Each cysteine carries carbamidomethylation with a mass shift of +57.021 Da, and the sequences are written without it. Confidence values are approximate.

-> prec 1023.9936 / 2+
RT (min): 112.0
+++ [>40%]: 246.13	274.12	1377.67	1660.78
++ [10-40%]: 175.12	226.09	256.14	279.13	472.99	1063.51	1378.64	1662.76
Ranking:
- CLIPWGAADGILMMEVDR [90%]
Calculated monoisotopic mass: 2045.9737 Da; Error: -0.5 ppm; Cleavages seen: 3 of 17; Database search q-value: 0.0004; Stretches of unproven order: C1-L2, P4-D17
Explained peaks:
1660.78 → y15
274.12 → b2
246.13 → a2
175.12 → y1

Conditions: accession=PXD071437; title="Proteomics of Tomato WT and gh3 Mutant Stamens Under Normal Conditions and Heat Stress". The sample was obtained from Solanum lycopersicum. Proteolytic enzyme: trypsin. The measurements were made on Q Exactive.